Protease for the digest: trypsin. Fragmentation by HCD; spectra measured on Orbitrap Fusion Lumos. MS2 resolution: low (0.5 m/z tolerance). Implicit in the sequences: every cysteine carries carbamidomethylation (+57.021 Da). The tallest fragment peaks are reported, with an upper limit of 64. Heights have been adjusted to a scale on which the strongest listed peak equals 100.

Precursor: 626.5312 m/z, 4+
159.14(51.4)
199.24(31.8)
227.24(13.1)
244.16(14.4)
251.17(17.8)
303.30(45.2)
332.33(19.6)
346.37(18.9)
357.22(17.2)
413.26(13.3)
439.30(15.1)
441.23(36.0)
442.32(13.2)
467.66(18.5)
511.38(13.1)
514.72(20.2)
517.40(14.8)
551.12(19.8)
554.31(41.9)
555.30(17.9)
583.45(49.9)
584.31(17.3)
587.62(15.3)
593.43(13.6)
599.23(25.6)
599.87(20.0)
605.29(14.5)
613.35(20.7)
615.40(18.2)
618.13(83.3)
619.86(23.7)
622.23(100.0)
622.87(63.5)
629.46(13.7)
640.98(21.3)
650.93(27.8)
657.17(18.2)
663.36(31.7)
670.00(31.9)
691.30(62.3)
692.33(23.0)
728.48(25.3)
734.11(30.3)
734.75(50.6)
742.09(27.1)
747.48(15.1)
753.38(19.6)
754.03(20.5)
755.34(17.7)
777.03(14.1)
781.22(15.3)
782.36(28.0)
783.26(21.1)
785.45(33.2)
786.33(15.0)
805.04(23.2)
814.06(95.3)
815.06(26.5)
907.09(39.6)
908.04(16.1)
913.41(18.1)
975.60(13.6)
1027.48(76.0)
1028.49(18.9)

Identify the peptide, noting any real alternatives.
(+27.99)-QFHLHWGSSDDHGSEHTVDGVK - very likely

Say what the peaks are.
ion	m/z
y3	303.30
y5	517.40
y6	618.13
y7	755.34
y11++	583.45
y12++	640.98
y14++	742.09
y15++	785.45
y16++	814.06
y17++	907.09
y17+++	605.29
y18++	975.60
y18+++	650.93
y20+++	734.11
b3	441.23
b4	554.31
b5	691.30
b5++	346.37
b6++	439.30
b7++	467.66
b8++	511.38
b11++	670.00
a3	413.26
b17+++ or a5	663.36
precursor-H2O++++	622.23
imm(W)	159.14
b3 13C	442.32
b4 13C	555.30
b5 13C	692.33